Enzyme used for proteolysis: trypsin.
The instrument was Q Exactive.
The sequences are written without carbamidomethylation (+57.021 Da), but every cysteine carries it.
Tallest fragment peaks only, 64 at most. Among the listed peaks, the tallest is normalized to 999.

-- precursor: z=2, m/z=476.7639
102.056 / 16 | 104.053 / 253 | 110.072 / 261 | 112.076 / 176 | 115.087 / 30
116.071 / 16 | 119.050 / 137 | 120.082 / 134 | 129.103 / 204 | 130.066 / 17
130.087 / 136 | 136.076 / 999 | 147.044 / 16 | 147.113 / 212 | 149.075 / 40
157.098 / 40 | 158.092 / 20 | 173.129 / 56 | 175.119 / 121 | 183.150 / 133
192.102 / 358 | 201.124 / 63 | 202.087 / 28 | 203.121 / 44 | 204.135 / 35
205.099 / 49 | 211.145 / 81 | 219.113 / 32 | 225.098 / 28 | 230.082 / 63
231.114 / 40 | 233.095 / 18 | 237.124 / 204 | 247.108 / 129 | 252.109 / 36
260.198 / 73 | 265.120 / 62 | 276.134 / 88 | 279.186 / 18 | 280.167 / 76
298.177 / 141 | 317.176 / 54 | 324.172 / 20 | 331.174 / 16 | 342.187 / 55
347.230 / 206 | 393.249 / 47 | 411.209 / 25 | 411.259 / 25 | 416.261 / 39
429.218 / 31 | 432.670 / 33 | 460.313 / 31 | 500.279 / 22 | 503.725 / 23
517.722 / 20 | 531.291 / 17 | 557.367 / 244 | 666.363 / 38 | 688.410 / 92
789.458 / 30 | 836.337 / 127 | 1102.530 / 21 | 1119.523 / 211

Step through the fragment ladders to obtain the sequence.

The neutral mass is 951.513 Da for the 2+ precursor at m/z 476.7639.

y series, C-terminal end first, starting from the mass of water plus a proton (19.018):
y1 147.113: +128.095 = K
y2 260.198: +113.085 = L/I
y3 347.230: +87.032 = S
y4 460.313: +113.083 = L/I
y5 557.367: +97.054 = P
y6 688.410: +131.043 = M
y7 789.458: +101.048 = T
Mass difference, last y ion to MH+: 163.06 = Y

Peptide match YTMPISLK; calc. mass 951.510 Da. Note that the steps do not separate L from I.

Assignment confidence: 99%
Fragment matches: 136.076 imm. Y | 104.053 imm. M | 557.367 y5 | 147.113 y1 | 347.230 y3 | 129.103 y1-H2O | 237.124 a2 | 298.177 PIS internal | 130.087 y1-NH3 | 183.150 PI-CO internal | 247.108 b2-H2O | 688.410 y6 | 211.145 PI internal | 280.167 PIS-H2O internal | 260.198 y2 | 201.124 IS internal | 265.120 b2 | 173.129 IS-CO internal | 342.187 MPI internal | 429.218 MPIS internal | 460.313 y4 | 789.458 y7 | 411.259 PISL internal | 279.186 y5²⁺ | 233.095 TM internal